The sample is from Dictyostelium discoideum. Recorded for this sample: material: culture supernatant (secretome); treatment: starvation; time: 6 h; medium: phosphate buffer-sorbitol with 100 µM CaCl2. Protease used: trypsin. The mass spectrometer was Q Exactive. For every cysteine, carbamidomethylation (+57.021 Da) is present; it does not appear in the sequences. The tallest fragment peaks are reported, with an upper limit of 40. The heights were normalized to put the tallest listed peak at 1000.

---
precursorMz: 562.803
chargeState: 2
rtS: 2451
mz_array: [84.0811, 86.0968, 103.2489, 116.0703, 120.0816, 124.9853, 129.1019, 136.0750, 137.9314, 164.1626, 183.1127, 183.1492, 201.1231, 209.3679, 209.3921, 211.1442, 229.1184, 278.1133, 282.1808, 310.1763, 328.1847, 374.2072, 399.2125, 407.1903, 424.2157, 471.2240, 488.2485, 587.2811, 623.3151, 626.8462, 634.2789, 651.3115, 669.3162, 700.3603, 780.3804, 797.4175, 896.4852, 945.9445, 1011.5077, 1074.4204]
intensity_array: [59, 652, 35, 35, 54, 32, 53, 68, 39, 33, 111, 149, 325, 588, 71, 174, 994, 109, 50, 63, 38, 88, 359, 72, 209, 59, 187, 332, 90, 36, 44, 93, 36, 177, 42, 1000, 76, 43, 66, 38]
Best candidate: IDVPLYNYK (confidence 99%)
Elemental formula: C54H81N11O15 | Calculated mass: 1123.5914 Da | Cleavages seen: 7 of 8 | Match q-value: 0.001 | Species: Dictyostelium discoideum | Precursor neutral mass: 1123.591 Da
Matched peaks:
imm(K-NH3) 84.0811
imm(L/I) 86.0968
y1-H2O 129.1019
imm(Y) 136.0750
int(PL-CO) 183.1492
a2 201.1231
int(PL) 211.1442
b2 229.1184
int(YN) 278.1133
y2 310.1763
b3 328.1847
int(PLY) 374.2072
y6 2+ 399.2125
y3-NH3 407.1903
y3 424.2157
int(PLYN) 488.2485
y4 587.2811
int(PLYNY) 651.3115
y5 700.3603
y6-NH3 780.3804
y6 797.4175
y7 896.4852
y8 1011.5077